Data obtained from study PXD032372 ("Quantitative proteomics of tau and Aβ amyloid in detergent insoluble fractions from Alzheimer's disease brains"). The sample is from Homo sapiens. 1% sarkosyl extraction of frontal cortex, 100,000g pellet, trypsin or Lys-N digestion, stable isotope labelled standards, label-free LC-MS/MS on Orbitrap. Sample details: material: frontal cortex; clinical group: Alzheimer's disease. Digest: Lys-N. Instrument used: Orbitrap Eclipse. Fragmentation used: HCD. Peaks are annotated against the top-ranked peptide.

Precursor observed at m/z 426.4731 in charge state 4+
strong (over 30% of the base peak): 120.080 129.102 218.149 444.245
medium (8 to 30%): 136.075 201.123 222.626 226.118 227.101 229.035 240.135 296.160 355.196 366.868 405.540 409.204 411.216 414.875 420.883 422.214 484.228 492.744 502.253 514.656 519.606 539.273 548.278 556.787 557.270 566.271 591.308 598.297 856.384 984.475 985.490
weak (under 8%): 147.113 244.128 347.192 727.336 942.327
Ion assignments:
y2: 218.149
y3: 347.192
y4: 444.245
y4++: 222.626
y5: 591.308
y5++: 296.160
b9: 984.475
b9++: 492.744
b10++: 556.787
y2-NH3: 201.123
y7-NH3++: 409.204
y9-NH3: 985.490
b2-H2O: 240.135
b9-NH3++: 484.228
b10-NH3++: 548.278
precursor-NH3++++: 422.214
int(PE): 227.101
int(DK): 244.128
int(PEK): 355.196
immonium F: 120.080
Proposed peptides: {"KEEARSPADKFPEKA": "90%"}
Formula: C74H119N21O25
Calculated mass: 1701.8686 Da
Matched intensity: 54%
Bond coverage: 5 of 14